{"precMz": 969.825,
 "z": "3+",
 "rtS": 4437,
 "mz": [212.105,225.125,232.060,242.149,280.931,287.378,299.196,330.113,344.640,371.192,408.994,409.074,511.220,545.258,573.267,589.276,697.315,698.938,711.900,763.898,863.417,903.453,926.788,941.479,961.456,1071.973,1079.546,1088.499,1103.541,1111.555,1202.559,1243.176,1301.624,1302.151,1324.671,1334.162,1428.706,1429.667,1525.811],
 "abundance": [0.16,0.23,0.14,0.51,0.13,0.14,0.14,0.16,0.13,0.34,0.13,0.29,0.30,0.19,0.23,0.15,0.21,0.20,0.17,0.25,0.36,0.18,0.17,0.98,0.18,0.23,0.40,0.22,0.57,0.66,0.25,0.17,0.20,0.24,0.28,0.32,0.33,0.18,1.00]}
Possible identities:
  IQEMALPM(ox)MLAHPPQNLIAQSQSGTGK, 0.45
  IQEMALPMM(ox)LAHPPQNLIAQSQSGTGK, 0.40
Protein's organism: Mus musculus
Observed mass: 2906.453 Da
What each peak is (top candidate): y5 2+ = 225.125 | b2 = 242.149 | b3 = 371.192 | b5 = 573.267 | int PM(ox)MLAH = 697.315 | y9 = 863.417 | y21 2+ = 1111.555 | b24 2+ = 1302.151 | y25-H2O 2+ = 1324.671 | y15 = 1525.811

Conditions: Sample: Mus musculus. Conditions of this sample: strain: NRAS-mutated mouse melanoma cells; material: cultured melanoma cells; medium: HAM F-12 with 10% fetal bovine serum; extract: anti-ARAF immunoprecipitation, on-bead tryptic digest. Proteins were subjected to digestion with trypsin. Peptides were fragmented with HCD and the spectra were recorded on Q Exactive HF-X.